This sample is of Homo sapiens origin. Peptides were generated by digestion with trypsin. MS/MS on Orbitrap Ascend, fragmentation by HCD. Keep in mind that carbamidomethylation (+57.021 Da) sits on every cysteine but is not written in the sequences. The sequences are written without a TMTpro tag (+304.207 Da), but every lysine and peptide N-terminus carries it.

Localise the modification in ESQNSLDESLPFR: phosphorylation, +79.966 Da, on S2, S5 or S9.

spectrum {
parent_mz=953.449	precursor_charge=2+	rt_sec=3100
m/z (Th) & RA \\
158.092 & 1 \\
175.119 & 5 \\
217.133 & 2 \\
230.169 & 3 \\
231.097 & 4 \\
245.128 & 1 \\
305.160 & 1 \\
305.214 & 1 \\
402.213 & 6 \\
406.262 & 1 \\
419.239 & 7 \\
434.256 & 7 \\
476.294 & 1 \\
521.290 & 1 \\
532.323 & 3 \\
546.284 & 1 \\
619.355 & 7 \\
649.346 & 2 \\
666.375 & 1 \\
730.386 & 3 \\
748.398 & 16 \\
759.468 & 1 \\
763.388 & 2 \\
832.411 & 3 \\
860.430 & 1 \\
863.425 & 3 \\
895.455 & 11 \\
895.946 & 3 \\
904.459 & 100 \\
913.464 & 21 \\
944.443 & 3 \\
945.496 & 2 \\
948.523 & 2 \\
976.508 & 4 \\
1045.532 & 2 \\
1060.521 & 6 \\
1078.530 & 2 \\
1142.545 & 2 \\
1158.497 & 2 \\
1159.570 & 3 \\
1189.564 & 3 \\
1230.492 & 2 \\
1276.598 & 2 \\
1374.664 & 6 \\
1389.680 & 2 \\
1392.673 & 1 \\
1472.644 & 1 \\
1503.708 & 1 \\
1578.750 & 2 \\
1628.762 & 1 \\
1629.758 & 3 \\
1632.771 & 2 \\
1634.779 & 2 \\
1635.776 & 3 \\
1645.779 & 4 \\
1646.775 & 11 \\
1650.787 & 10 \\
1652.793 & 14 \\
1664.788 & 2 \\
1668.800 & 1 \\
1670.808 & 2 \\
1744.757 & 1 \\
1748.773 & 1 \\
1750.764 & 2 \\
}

Site = S5; peptide = ESQNS[Phospho]LDESLPFR. Take b2 at 521.290, b3 at 649.346 and b4 at 763.388: this evidence fits S5 and not S2. Evidence: y5 at 619.355, y6 at 748.398 and y8 at 976.508. Fits S5. Does not fit S9.

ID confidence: high
Peak identities:
- y1-NH3, 158.09
- y1, 175.12
- PF-CO internal, 217.13
- PF internal, 245.13
- y2-NH3, 305.16
- tag ion, 305.21
- y3-NH3, 402.21
- a1, 406.26
- y3, 419.24
- b1, 434.26
- b2, 521.29
- y4, 532.32
- y5, 619.36
- b3, 649.35
- y6-H2O, 730.39
- y6, 748.40
- b4, 763.39
- b5-H3PO4, 832.41
- y7, 863.43
- parent-H3PO4++, 904.46
- parent-H2O++, 944.44
- b6-H3PO4, 945.50
- y8, 976.51
- y9-H3PO4, 1045.53
- b7-H3PO4, 1060.52
- b7, 1158.50
- y10-H3PO4, 1159.57
- b8-H3PO4, 1189.56
- b9-H3PO4, 1276.60
- y12-H3PO4, 1374.66
- b10-H3PO4, 1389.68
- y12, 1472.64